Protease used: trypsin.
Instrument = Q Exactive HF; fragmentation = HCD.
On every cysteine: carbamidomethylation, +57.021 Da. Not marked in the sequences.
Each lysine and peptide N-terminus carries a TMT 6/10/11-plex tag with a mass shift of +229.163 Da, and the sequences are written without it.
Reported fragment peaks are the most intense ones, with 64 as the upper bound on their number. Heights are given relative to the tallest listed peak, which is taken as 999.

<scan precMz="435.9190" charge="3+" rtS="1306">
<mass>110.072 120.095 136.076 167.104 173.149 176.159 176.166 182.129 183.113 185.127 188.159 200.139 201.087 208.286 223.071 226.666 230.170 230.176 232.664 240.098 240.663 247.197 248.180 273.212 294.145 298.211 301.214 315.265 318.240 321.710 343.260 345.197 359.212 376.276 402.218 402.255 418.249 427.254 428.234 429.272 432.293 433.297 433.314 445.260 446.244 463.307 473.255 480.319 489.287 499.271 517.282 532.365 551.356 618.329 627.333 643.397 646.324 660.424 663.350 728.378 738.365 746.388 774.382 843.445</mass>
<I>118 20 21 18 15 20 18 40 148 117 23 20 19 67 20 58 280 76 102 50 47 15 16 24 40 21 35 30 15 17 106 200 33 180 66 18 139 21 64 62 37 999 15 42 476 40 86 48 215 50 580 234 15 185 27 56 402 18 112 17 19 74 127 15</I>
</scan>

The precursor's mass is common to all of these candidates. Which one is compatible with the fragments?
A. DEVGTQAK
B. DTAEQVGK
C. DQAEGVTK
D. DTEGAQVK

B, which is DTAEQVGK.

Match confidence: high, 99%
Peak identities: 433.30 y2, 517.28 b3, 446.24 b2, 646.32 b4, 230.17 intact tag, 532.37 y3, 489.29 a3, 345.20 b1, 618.33 a4, 376.28 y1, 418.25 a2, 774.38 b5, 746.39 a5, 428.23 b2-H2O, 643.40 y4-NH3, 499.27 b3-H2O, 201.09 internal-AE, 660.42 y4